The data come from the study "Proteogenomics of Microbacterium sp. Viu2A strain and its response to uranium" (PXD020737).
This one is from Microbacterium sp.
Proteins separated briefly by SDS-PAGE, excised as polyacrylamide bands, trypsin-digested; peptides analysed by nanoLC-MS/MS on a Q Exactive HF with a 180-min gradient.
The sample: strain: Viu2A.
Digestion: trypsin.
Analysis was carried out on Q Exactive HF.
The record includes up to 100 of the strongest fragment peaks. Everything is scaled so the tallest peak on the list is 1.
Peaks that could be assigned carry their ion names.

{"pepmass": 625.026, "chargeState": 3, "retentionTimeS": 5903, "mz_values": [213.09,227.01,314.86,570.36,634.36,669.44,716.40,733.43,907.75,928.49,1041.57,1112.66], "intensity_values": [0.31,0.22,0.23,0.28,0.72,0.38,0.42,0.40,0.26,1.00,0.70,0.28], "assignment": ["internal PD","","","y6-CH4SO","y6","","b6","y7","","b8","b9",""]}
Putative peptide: RPISVYPDLVVGLAM[+15.9949]VK
Confidence in the match: 90%
Modified residues: oxidation on M15
Chemical formula: C86H145N21O23S
Matched intensity: 74%
Bond coverage: 5 of 16
Neutral mass: 1872.056 Da